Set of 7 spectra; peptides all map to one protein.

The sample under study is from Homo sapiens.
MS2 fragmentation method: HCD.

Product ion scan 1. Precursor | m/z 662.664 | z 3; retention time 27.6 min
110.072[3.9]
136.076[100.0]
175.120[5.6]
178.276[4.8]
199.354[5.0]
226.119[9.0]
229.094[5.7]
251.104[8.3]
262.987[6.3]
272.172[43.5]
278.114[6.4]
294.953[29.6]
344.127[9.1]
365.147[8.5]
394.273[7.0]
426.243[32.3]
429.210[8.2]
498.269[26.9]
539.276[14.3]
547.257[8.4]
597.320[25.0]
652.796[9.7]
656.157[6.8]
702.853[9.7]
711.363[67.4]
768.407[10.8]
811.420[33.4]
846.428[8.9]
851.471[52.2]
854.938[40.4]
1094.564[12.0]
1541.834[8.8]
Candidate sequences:
1) GGYSSINNVQDPQKPEPR (0.99)
Explained peaks:
Imm-Y 136.076
y12²⁺ 711.363
y7 851.471
y2 272.172
y15²⁺ 854.938
y14²⁺ 811.420
y7²⁺ 426.243
y4 498.269
y10²⁺ 597.320
y9-NH3²⁺ 539.276
y9 1094.564
y12-NH3²⁺ 702.853
PQ internal 226.119
y15-NH3²⁺ 846.428
b4 365.147
b6-H2O 547.257
YS internal 251.104
SINN internal 429.210
b3 278.114
NN internal 229.094
y1 175.120

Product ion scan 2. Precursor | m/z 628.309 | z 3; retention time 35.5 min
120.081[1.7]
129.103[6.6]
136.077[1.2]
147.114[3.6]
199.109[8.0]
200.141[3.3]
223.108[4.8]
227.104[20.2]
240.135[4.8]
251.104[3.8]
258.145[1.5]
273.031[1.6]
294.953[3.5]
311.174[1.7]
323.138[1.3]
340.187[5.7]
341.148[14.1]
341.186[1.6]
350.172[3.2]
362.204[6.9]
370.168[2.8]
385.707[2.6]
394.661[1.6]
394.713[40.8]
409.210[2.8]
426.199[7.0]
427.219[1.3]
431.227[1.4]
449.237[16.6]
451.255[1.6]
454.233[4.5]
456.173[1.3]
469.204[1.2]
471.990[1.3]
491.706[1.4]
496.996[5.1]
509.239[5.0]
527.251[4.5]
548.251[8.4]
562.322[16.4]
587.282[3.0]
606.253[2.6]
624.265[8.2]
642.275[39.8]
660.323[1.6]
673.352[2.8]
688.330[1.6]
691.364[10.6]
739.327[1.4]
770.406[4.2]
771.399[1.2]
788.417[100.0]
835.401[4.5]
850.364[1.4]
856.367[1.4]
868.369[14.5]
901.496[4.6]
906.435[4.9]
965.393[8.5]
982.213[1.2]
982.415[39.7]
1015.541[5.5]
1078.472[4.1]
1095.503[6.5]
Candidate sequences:
1) [Gln->pyro-Glu]-QKADTDPENLPEISSQK (0.99)
Explained peaks:
y7 788.417
y7²⁺ 394.713
b6 642.275
b9 982.415
PE internal 227.104
y4 449.237
y5 562.322
b8 868.369
PEN internal 341.148
y6 691.364
b9-NH3 965.393
b10²⁺ 548.251
b6-H2O 624.265
PE-CO internal 199.109
b4 426.199
y3 362.204
y1-H2O 129.103
b10 1095.503
LPE internal 340.187
y9 1015.541
b5-H2O 509.239
b2 240.135
b2-NH3 223.108
y8 901.496
b5 527.251
PENL internal 454.233
y7-H2O 770.406
b10-NH3 1078.472
y1 147.114
KA internal 200.141
b7²⁺ 370.168
y6-H2O 673.352
y7-H2O²⁺ 385.707
b3 311.174
y8²⁺ 451.255
y2-NH3 258.145
b7 739.327
b9²⁺ 491.706
y4-H2O 431.227
b8-H2O 850.364
PEIS internal 427.219
PEN-H2O internal 323.138
DPEN internal 456.173
y7-NH3 771.399

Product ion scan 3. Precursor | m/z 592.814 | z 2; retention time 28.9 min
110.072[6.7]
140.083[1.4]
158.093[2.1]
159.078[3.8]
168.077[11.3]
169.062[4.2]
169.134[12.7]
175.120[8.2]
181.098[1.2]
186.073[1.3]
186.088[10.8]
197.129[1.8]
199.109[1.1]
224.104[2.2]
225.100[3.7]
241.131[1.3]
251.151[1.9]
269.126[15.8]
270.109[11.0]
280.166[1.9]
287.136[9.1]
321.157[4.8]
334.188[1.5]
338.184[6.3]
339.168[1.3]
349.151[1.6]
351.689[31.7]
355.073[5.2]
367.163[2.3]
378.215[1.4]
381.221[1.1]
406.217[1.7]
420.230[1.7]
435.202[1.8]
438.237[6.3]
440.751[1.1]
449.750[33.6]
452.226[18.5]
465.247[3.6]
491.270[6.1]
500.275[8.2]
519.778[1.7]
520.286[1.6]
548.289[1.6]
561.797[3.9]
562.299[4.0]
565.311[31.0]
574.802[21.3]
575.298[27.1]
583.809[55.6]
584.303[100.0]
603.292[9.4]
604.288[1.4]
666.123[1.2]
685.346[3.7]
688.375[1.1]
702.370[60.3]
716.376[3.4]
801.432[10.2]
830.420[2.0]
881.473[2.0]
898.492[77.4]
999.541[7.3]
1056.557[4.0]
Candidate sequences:
1) QGTPVHLNYR (0.99)
Explained peaks:
parent-NH3²⁺ 584.303
y7 898.492
y5 702.370
parent-H2O²⁺ 583.809
y7²⁺ 449.750
y5²⁺ 351.689
y4 565.311
y3 452.226
b3-H2O 269.126
PV-CO internal 169.134
b2-H2O 168.077
b3-NH3 270.109
b2 186.088
y6 801.432
b6-NH3 603.292
b3 287.136
y8²⁺ 500.275
y1 175.120
y8 999.541
Imm-H 110.072
y2 338.184
y8-H2O²⁺ 491.270
y2-NH3 321.157
b2-NH3 169.062
y9 1056.557
GT internal 159.078
y5-NH3 685.346
b5-H2O 465.247
b7-NH3 716.376
b4-NH3 367.163
a2 158.093
y7-NH3 881.473
b8-NH3 830.420
HL internal 251.151
y3-NH3 435.202
PV internal 197.129
y9-H2O²⁺ 519.778
y4-NH3 548.289
PVH internal 334.188
TP-H2O internal 181.098
TP internal 199.109

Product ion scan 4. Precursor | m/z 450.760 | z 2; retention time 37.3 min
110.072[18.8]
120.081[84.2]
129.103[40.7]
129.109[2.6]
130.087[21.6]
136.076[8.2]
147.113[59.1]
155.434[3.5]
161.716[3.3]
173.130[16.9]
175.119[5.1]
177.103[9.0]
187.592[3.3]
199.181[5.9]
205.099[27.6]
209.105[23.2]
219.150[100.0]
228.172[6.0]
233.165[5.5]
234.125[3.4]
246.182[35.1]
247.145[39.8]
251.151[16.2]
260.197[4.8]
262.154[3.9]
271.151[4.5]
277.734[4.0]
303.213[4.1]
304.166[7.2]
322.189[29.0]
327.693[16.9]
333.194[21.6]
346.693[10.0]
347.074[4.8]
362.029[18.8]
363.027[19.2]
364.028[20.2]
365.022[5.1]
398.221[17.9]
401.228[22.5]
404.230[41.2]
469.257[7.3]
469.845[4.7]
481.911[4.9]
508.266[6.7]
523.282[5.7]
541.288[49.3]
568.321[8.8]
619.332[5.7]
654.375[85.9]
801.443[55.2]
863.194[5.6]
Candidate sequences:
1) VFLHAWK (0.99)
Explained peaks:
a2 219.150
y5 654.375
Imm-F 120.081
y1 147.113
y6 801.443
y4 541.288
y3 404.230
y1-H2O 129.103
b2 247.145
LHA internal 322.189
HA internal 209.105
y6²⁺ 401.228
y2 333.194
y1-NH3 130.087
Imm-H 110.072
FLH internal 398.221
y5²⁺ 327.693
LH internal 251.151
b5 568.321
FLHA internal 469.257
LHAW internal 508.266
y4-H2O 523.282
y4²⁺ 271.151

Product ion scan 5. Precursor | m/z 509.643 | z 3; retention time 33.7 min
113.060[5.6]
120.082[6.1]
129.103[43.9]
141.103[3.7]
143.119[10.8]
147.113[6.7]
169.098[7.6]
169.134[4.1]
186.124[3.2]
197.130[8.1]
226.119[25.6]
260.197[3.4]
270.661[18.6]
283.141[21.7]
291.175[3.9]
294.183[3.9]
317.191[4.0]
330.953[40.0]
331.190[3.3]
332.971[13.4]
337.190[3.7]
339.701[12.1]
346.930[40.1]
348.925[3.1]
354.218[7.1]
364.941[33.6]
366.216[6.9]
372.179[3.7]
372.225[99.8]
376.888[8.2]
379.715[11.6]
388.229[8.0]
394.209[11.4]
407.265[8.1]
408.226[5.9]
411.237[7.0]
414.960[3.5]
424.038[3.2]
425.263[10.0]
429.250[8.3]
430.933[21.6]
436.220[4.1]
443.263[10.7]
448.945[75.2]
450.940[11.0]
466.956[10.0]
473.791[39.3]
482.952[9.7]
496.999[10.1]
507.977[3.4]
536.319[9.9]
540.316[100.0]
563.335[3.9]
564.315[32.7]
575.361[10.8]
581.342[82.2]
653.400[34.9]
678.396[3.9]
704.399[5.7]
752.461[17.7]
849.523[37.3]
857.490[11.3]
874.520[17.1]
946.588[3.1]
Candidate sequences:
1) GLKPANPPVLPAPQK (0.99)
Explained peaks:
y5 540.316
y3 372.225
b6 581.342
y1-H2O 129.103
y9²⁺ 473.791
y8 849.523
y6 653.400
b6-NH3 564.315
PQ internal 226.119
PAN internal 283.141
y5²⁺ 270.661
b9 874.520
b7²⁺ 339.701
b8-NH3²⁺ 379.715
PAPQ internal 394.209
b9-NH3 857.490
a2 143.119
PPVLPA internal 575.361
y4 443.263
y8²⁺ 425.263
b9-NH3²⁺ 429.250
PPVL internal 407.265
PV internal 197.130
b8²⁺ 388.229
PA internal 169.098
y3-H2O 354.218
KPAN internal 411.237
y1 147.113
NPPV internal 408.226
PV-CO internal 169.134
b6²⁺ 291.175
b6-H2O 563.335
b7 678.396
PPV internal 294.183
b3-H2O²⁺ 141.103
b7-NH3²⁺ 331.190

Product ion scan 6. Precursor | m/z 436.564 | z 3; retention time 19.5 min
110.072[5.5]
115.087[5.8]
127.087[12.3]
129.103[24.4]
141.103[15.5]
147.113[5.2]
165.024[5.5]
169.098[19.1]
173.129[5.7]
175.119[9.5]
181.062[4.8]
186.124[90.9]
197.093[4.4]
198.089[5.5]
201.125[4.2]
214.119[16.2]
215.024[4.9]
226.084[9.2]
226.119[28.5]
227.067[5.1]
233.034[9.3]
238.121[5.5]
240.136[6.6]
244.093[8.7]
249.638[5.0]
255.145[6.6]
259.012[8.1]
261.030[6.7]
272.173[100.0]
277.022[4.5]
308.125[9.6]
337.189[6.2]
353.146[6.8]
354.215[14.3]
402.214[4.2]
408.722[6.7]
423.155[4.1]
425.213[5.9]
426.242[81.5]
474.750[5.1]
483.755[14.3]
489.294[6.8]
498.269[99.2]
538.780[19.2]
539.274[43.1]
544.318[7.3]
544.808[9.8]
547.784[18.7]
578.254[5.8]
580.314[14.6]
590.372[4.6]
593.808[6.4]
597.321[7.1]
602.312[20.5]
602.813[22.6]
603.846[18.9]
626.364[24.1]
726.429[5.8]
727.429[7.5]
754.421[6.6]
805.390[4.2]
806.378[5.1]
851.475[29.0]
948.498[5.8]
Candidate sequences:
1) NVQDPQKPEPR (0.99)
Explained peaks:
y2 272.173
y4 498.269
a2 186.124
y7²⁺ 426.242
y9-NH3²⁺ 539.274
y7 851.475
PQ internal 226.119
y5 626.364
y9-H2O²⁺ 538.780
y9²⁺ 547.784
b2 214.119
PQKPE internal 580.314
PQK internal 354.215
y8²⁺ 483.755
y1 175.119
QD internal 244.093
y10²⁺ 597.321
y6 754.421
y2-NH3 255.145
y8-H2O 948.498
y8-H2O²⁺ 474.750
y4²⁺ 249.638
b2-NH3 197.093

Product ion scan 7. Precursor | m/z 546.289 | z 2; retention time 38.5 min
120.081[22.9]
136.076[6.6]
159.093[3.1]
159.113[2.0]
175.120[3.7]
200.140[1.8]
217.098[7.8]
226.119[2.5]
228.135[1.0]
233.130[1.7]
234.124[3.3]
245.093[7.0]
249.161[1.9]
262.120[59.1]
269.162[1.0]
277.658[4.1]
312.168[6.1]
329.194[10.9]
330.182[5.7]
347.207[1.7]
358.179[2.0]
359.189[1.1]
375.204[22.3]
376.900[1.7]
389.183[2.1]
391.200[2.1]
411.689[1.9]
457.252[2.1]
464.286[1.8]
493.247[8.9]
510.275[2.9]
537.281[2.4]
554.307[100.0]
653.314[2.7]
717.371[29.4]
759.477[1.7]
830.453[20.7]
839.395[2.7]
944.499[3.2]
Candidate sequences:
1) FNLYPQPGR (0.99)
Explained peaks:
y5 554.307
b2 262.120
y6 717.371
Imm-F 120.081
b3 375.204
y7 830.453
y3 329.194
b2-NH3 245.093
Imm-Y 136.076
y3-NH3 312.168
y5²⁺ 277.658
y1 175.120
a2 234.124
y8 944.499
PQ internal 226.119
parent-H2O²⁺ 537.281
YPQ internal 389.183
NLY internal 391.200
y4 457.252
b3-NH3 358.179
NL-CO internal 200.140
a3 347.207
y6²⁺ 359.189
NL internal 228.135

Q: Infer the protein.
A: Endoplasmic reticulum mannosyl-oligosaccharide 1,2-alpha-mannosidase (MAN1B1, Q9UKM7).

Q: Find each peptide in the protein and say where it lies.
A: GLKPANPPVLPAPQK (127-141), QKADTDPENLPEISSQK (140-156), QGTPVHLNYR (240-249), VFLHAWK (256-262), FNLYPQPGR (574-582), GGYSSINNVQDPQKPEPR (636-653), NVQDPQKPEPR (643-653).

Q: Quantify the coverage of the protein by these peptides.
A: 74 of its 699 residues (11%).